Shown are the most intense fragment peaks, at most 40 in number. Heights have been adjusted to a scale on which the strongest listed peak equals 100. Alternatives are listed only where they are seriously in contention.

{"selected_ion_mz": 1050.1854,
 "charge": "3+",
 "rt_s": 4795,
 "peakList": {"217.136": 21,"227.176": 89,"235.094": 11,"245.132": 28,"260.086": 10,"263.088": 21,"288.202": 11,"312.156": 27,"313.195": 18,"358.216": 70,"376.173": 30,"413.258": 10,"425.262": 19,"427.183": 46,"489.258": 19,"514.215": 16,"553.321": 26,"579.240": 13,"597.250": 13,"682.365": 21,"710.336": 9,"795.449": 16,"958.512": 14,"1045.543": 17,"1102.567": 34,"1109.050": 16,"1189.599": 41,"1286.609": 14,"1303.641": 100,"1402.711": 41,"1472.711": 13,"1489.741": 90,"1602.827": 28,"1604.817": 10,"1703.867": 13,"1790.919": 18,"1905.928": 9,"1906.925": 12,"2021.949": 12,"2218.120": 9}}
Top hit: ILMMISDGAPVDDSTLSVNSGSYLEQHLR, very high, 99%
Modified residues: none
Precursor error: +4.0 ppm
Intensity explained: 91%
Bonds covered: 20 of 28
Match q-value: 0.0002
Order not fixed by the main ion series: I5-A9, P10-D12, L28-R29
Ion assignments: 1303.641 y11, 1489.741 y13, 227.176 b2, 358.216 b3, 427.183 int(PVDD), 1402.711 y12, 1189.599 y10, 1102.567 y9, 376.173 int(LMM), 1602.827 y14, 245.132 int(LM), 312.156 int(PVD), 553.321 y4, 263.088 int(MM), 217.136 int(LM-CO), 682.365 y5, 489.258 b4, 425.262 y3, 1790.919 y16, 1045.543 y8, 795.449 y6, 1109.050 y20^2, 514.215 int(PVDDS), 1286.609 y11-NH3, 958.512 y7, 1472.711 y13-NH3, 1703.867 y15, 1906.925 y17+i, 235.094 int(MM-CO), 288.202 y2, 260.086 int(SDG), 1905.928 y17

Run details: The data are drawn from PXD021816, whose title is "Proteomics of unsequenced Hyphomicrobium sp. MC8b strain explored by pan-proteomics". Biological source: Hyphomicrobium sp. MC8b. Experimental condition: strain: MC8b; material: cells; medium: mineral minimal medium; time: exponential phase; genome: PRJEB40967. Cleavage enzyme: trypsin. Mass spectrometer: Q Exactive HF.